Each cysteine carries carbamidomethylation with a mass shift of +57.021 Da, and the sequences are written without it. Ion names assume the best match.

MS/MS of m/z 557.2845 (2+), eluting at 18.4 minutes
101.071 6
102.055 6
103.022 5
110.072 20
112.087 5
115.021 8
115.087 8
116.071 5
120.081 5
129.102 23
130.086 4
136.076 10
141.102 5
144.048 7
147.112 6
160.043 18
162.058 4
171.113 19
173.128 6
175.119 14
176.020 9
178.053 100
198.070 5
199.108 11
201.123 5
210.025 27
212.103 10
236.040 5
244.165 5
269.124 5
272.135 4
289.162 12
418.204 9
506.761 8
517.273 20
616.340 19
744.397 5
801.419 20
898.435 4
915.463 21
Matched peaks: 101.071 = imm(Q); 102.055 = imm(E); 112.087 = imm(R-NH3); 171.113 = a(2); 175.119 = y(1); 199.108 = b(2); 269.124 = int PNG; 272.135 = y(2)-NH3; 289.162 = y(2); 418.204 = y(3); 506.761 = y(9) 2+; 517.273 = y(4); 616.340 = y(5); 744.397 = y(6); 801.419 = y(7); 898.435 = y(8)-NH3; 915.463 = y(8)
Top candidate: TPNGQVVENR, probability 99%
Modified residues: none | Matched intensity: 39% | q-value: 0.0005 | Measured neutral mass: 1112.554 Da | Order not shown by the fragments: none

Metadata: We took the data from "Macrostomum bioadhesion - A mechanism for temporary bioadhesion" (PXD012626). Taxonomy: Macrostomum lignano. Sample conditions: strain: DV1; material: adhesive footprints. Protease used: trypsin. Precursors were fragmented using HCD; instrument: Q Exactive.